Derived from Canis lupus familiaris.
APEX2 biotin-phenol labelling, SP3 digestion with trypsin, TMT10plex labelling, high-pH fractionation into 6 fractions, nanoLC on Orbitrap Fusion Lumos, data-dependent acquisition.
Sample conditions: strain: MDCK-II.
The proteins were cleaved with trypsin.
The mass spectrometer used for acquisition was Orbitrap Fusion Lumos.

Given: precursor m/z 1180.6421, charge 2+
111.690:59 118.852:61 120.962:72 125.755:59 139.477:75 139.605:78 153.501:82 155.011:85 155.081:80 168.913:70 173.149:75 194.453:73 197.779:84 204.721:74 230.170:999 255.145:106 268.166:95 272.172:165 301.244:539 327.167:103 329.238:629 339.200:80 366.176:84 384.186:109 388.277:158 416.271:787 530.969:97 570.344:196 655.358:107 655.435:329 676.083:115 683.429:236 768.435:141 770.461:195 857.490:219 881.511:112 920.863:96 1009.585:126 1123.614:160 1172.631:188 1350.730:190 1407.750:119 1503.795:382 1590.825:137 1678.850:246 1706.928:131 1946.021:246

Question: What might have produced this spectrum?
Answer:
1. [+229.1629]-VSPGLSSPGPENGALLGPTQPR (0.99)

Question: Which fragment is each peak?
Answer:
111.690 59 n/a
118.852 61 n/a
120.962 72 n/a
125.755 59 n/a
139.477 75 n/a
139.605 78 n/a
153.501 82 n/a
155.011 85 n/a
155.081 80 int. PG
168.913 70 n/a
173.149 75 n/a
194.453 73 n/a
197.779 84 n/a
204.721 74 n/a
230.170 999 whole tag
255.145 106 y2-NH3
268.166 95 int. PGL
272.172 165 y2
301.244 539 a1
327.167 103 int. PTQ
329.238 629 b1
339.200 80 n/a
366.176 84 n/a
384.186 109 int. GPTQ
388.277 158 a2
416.271 787 b2
530.969 97 n/a
570.344 196 b4
655.358 107 y6
655.435 329 a5
676.083 115 n/a
683.429 236 b5
768.435 141 y7
770.461 195 b6
857.490 219 b7
881.511 112 y8
920.863 96 n/a
1009.585 126 y10
1123.614 160 y11
1172.631 188 n/a
1350.730 190 n/a
1407.750 119 n/a
1503.795 382 y15
1590.825 137 y16
1678.850 246 n/a
1706.928 131 n/a
1946.021 246 n/a

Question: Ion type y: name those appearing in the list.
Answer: y2, y6, y7, y8, y10, y11, y15 and y16.

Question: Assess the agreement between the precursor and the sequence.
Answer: Theoretical m/z 1180.6422; mass error -0.1 ppm.

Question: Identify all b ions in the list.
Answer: b1, b2, b4, b5, b6 and b7.

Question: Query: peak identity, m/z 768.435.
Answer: You are looking at y7 at m/z 768.435, which corresponds to the last 7 residues (LGPTQPR), charge 1+.